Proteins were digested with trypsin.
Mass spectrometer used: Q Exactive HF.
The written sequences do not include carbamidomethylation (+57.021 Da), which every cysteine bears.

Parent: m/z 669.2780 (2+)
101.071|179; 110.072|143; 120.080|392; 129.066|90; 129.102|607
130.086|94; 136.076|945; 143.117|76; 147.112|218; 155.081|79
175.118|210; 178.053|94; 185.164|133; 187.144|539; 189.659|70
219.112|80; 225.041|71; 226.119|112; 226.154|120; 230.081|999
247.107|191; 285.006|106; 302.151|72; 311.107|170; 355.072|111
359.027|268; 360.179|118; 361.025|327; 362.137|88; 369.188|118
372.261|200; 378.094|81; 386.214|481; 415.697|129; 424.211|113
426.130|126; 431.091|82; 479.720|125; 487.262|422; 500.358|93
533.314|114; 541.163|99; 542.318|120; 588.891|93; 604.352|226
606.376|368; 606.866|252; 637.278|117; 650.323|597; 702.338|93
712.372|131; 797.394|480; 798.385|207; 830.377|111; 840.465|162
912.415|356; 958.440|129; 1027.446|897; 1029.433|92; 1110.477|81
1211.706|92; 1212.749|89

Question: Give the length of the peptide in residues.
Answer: Residues: 10.

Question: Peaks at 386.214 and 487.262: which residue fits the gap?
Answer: For a gap of 101.048, the match is threonine (T), with residue mass 101.048.

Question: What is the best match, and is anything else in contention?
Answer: YM[Oxidation]DDFYTPNR
ID confidence: confident

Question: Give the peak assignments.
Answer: 120.08 imm(F), 136.08 imm(Y), 175.12 y1, 247.11 b2-CH4SO, 311.11 b2, 369.19 y3-NH3, 378.09 internal M[Oxidation]DD, 386.21 y3, 426.13 b3, 487.26 y4, 541.16 b4, 637.28 parent-CH4SO++, 650.32 y5, 797.39 y6, 912.42 y7, 1027.45 y8, 1110.48 y9-CH4SO

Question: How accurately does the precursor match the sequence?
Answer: Expected m/z 669.2770; deviation +1.5 ppm.

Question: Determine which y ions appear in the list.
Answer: y1, y3, y4, y5, y6, y7 and y8.